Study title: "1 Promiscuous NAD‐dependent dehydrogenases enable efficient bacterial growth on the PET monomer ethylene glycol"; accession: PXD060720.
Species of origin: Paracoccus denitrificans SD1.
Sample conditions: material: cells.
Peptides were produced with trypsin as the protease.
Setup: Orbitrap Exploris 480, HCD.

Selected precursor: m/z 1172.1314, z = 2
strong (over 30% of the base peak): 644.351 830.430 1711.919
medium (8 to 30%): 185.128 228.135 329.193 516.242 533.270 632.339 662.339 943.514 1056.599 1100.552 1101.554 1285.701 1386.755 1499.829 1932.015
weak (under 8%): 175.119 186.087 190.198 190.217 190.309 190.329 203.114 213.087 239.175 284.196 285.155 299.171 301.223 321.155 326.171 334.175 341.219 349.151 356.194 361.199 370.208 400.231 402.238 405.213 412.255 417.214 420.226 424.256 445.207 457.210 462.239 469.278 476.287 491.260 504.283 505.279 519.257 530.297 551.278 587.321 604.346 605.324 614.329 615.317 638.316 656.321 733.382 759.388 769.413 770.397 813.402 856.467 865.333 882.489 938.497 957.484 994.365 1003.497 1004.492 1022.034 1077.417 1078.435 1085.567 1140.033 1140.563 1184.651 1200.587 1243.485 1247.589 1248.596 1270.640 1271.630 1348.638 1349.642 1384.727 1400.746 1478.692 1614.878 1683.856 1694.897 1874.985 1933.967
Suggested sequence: LAVQGYPDITTQILPAGPFWR
How sure: 0.99
Mods: none; Elemental formula: C111H167N27O29; Theoretical neutral mass: 2342.2423 Da; Error: +2.5 ppm; Cleavages seen: 18 of 20; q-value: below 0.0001; Protein match: Peptide methionine sulfoxide reductase MsrA (msrA, A1AZN9); Taxon: Paracoccus denitrificans; Precursor neutral mass: 2342.248 Da; Residues the ladder does not order: L1-A2, P18-F19
Marked peaks: y1 175.119 | y2 361.199 | y4 605.324 | y5 662.339 | y6 733.382 | y7 830.430 | y8 943.514 | y9 1056.599 | y10 1184.651 | y11 1285.701 | y12 1386.755 | y13 1499.829 | y14 1614.878 | y15 1711.919 | y15^2 856.467 | y16 1874.985 | y17 1932.015 | b2 185.128 | b3 284.196 | b4 412.255 | b5 469.278 | b6 632.339 | b13 1400.746 | y7-17 813.402 | y15-17 1694.897 | y17-18^2 957.484 | y18-17^2 1022.034 | b6-18 614.329 | b6-17 615.317 | b12-17 1270.640 | a6 604.346 | internal QG 186.087 | internal PD 213.087 | internal VQ 228.135 | internal VQG 285.155 | internal AVQ 299.171 | internal PDI 326.171 | internal QGY 349.151 | internal AVQG 356.194 | internal PDITTQ 656.321